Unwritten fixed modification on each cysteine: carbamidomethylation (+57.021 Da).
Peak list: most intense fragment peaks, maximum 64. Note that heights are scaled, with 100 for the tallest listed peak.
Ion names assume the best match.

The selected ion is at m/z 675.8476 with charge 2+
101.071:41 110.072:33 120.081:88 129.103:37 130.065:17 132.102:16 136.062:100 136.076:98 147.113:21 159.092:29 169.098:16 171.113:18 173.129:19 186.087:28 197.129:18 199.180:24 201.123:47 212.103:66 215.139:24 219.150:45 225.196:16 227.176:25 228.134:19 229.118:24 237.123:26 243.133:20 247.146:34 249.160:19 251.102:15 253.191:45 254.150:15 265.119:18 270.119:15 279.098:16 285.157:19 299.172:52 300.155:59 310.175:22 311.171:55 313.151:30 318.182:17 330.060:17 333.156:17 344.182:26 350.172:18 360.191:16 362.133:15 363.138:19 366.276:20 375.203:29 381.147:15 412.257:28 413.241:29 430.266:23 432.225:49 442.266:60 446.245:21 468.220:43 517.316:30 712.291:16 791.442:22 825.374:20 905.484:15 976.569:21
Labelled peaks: 270.119 [y2]; 468.220 [y4]; 712.291 [y6]; 825.374 [y7]; 300.155 [b3]; 413.241 [b4]; 110.072 [H immonium]
Candidate sequences:
1) ADILLLDEPTNH (confidence 85%)
Mods: none
Calculated monoisotopic mass: 1349.6827 Da
Mass error: -1.5 ppm
Observed mass: 1349.681 Da
Peptide ends: one end was not made by the enzyme
Stretches of unproven order: A1-I3, D7-E8, P9-T10, N11-H12

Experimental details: Species: Saccharomyces cerevisiae. Conditions of this sample: material: affinity-purified protein complexes from cell lysate; medium: YPD rich medium; time: grown to OD600 1.0; extract: anti-FLAG or IgG bead affinity purification, on-bead trypsin digest. The digesting enzyme was trypsin. The peptide ions were fragmented by HCD; the mass spectrometer was Q Exactive HF.